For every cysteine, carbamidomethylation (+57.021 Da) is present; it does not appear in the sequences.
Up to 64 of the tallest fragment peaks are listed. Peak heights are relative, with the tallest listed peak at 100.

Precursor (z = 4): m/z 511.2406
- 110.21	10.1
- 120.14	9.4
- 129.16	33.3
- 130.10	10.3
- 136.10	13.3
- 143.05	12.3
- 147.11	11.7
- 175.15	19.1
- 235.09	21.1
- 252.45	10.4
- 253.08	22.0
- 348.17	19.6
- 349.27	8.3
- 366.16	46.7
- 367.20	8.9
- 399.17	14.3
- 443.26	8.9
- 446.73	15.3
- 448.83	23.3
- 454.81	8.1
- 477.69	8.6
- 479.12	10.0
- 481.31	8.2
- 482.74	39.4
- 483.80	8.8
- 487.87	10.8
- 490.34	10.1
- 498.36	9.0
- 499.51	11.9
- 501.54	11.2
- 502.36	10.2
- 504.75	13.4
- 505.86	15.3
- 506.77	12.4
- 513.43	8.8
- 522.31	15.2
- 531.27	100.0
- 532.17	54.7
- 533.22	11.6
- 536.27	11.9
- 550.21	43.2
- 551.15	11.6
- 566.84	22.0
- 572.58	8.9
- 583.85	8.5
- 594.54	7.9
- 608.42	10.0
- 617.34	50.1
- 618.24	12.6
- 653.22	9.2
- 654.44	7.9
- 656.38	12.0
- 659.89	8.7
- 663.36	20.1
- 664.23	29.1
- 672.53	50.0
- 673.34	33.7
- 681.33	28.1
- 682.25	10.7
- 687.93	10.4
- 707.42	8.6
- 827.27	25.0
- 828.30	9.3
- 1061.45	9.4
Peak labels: 175.15 y1; 399.17 y3; 536.27 y4; 664.23 y5; 827.27 y6; 1061.45 y8; 531.27 y8++; 566.84 y9++; 617.34 y10++; 253.08 b2; 366.16 b3; 550.21 b5; 672.53 y11-H2O++; 235.09 b2-H2O; 348.17 b3-H2O; 446.73 b8-H2O++; 608.42 b11++ or y10-H2O++; 681.33 b6 or y11++; 136.10 Y immonium; 367.20 b3 iso1; 551.15 b5 iso1; 828.30 y6 iso1
Putative peptide: HDLPSMQTAPHYQHSHR (confidence 99%)
PTMs: none
Precursor mass error: -0.2 ppm
Share of listed intensity explained: 50%
Backbone bonds with an ion: 11 of 16
Protein: Activator protein 4 (crp, Q9V406)
Measured neutral mass: 2040.933 Da
Order not fixed by the main ion series: H1-D2, P4-S5, M6-Q7, P10-H11, S15-H16

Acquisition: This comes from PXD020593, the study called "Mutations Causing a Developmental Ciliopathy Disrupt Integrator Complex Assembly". The study's record names Drosophila melanogaster and Homo sapiens. Peptides were generated by digestion with trypsin. Analysis was carried out on Orbitrap Fusion. Expect fragment mass errors of up to 0.5 m/z.